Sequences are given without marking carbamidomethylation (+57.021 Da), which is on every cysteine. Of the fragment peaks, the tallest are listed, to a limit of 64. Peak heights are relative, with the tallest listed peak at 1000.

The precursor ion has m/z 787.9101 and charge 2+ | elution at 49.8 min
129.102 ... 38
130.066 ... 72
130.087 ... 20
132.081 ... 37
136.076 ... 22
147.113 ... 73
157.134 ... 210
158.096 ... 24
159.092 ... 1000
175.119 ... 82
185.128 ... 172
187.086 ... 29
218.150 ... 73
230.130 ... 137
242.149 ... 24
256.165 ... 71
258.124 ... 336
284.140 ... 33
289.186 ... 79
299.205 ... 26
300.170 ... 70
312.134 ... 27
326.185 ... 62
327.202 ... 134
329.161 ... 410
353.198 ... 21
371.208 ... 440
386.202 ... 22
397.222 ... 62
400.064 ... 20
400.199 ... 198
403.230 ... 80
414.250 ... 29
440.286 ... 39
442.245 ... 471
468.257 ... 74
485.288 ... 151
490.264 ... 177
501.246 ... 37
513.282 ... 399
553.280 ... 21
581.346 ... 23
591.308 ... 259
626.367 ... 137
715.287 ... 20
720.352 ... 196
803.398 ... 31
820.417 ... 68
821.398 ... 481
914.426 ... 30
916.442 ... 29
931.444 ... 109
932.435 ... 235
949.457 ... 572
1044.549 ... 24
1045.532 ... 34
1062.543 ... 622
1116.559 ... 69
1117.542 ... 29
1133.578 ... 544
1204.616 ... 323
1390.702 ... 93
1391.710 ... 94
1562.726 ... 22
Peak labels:
  129.102 y1-H2O
  130.087 y1-NH3
  147.113 y1
  157.134 a2
  159.092 immonium W
  185.128 b2
  218.150 y2
  230.130 internal WA-CO
  242.149 internal LQ
  256.165 internal AAL
  258.124 internal WA
  289.186 y3
  300.170 internal IW
  329.161 internal WAA
  353.198 b3-H2O
  371.208 b3
  386.202 y4-NH3
  403.230 y4
  414.250 a4
  442.245 b4
  485.288 a5
  490.264 y5
  513.282 b5
  591.308 y6
  626.367 b6
  720.352 y7
  821.398 y8
  931.444 y9-H2O
  932.435 y9-NH3
  949.457 y9
  1062.543 y10
  1116.559 y11-NH3
  1133.578 y11
  1204.616 y12
  1390.702 y13
  1391.710 y13 M+1
Sequence: AIWAALQTQ(deam)TSNAAK
How sure: 0.99
Calculated mass: 1573.8100 Da; Error: -2.8 ppm; Cleavages seen: 13 of 14; Protein: UDP-glucose:glycoprotein glucosyltransferase 1 (UGGT1, Q9NYU2); Protein positions: 813-827; Protein's organism: Homo sapiens

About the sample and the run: Species sampled: Homo sapiens. The sample was digested using trypsin. How were the ions fragmented? By HCD.